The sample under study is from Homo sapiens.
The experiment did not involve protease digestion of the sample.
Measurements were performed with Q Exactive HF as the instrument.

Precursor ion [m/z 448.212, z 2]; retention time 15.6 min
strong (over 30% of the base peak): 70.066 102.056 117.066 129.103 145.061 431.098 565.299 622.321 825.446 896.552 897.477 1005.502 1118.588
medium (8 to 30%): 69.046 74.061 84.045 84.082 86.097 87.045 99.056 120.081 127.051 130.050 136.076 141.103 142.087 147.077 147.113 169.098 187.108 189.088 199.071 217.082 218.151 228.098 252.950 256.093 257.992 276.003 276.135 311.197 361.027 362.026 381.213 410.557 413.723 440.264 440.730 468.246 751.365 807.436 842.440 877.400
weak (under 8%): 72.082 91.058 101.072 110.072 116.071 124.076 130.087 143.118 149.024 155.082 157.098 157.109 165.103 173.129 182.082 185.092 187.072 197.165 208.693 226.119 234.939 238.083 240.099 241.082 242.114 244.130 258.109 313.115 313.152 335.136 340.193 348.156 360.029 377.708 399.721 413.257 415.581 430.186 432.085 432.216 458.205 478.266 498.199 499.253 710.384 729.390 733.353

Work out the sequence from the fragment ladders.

Precursor m/z = 448.212, charge = 2+, neutral mass = 894.409 Da.

Reading from the C-terminal end, the y series starts at water plus a proton (19.018):
y1 147.113: +128.095 = K
y2 218.151: +71.038 = A
y3 381.213: +163.062 = Y
y4 468.246: +87.033 = S
y5 565.299: +97.053 = P
y6 622.321: +57.022 = G
y7 751.365: +129.044 = E
Intact peptide (MH+) less the final y ion: 144.05 = a gap that could be G + S

What the steps support is {144.05}EGPSYAK; they leave the rest open.

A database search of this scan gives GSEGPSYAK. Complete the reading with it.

- GS: calculated 144.053, observed 144.05
The whole peptide comes to 894.408 Da, against 894.409 measured.

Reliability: 0.99
Peak assignments: immonium P (70.066), immonium E-H2O (84.045), immonium K-NH3 (84.082), immonium E (102.056), a2 (117.066), b2-H2O (127.051), y1-H2O (129.103), y1-NH3 (130.087), immonium Y (136.076), b2 (145.061), y1 (147.113), y2 (218.151), internal-GPS (242.114), b3-H2O (256.093), b4-H2O (313.115), internal-PSY (348.156), y3 (381.213), y4 (468.246), y5 (565.299), y6 (622.321), y7-H2O (733.353), y7 (751.365)